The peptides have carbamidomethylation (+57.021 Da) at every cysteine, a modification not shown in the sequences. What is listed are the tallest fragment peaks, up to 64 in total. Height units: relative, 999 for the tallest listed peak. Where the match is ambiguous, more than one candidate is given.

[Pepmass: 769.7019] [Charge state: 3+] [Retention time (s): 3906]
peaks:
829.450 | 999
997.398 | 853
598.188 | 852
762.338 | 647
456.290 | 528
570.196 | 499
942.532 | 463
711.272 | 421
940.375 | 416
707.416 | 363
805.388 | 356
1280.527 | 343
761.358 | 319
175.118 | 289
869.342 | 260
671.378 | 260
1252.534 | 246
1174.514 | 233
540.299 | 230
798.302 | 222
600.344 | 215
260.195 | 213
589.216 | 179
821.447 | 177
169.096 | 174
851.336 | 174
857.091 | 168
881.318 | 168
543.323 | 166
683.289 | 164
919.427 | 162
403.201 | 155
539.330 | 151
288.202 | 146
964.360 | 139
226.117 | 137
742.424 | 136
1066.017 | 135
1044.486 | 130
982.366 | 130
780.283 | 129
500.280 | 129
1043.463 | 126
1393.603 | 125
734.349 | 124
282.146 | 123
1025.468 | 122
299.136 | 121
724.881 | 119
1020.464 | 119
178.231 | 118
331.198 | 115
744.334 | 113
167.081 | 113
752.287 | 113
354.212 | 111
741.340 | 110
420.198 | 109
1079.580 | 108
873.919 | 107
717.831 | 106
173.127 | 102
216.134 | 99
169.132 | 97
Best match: KSDCTGLPPSMLTNPAT(+79.97)PLAR (strong, 90%)
Modifications: phosphorylation on T17; Elemental formula: C94H160N27O34PS2; Calculated mass: 2306.0800 Da; Mass error: +1.7 ppm; Explained intensity: 26%; Backbone bonds with an ion: 9 of 20; Source protein: PiggyBac transposable element-derived protein 5 (Pgbd5, D3YZI9); Residues: 369-389; Residues whose order the peaks leave open: K1-S2, D3-L7, P8-S10, P15-T17, P18-A20
Peak labels: 762.34 (b7), 456.29 (y4), 707.42 (y7-H3PO4), 805.39 (y7), 175.12 (y1), 1174.51 (b11), 821.45 (y8-H3PO4), 919.43 (y8), 403.20 (y7++), 539.33 (y5-H3PO4), 1043.46 (b10), 734.35 (a7), 1025.47 (b10-H2O), 1020.46 (y9), 744.33 (b7-H2O), 354.21 (y7-H3PO4++), 216.13 (b2)

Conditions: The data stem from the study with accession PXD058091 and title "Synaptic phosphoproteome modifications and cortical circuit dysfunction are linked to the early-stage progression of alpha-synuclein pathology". Source species: Mus musculus. Sample conditions: strain: C57; material: sensorimotor cortex homogenate; treatment: alpha-synuclein preformed fibrils; time: 3 months post-injection; extract: phosphopeptide enrichment (PolyMAC). The peptides result from digestion with trypsin. Instrument: Orbitrap Fusion Lumos, HCD.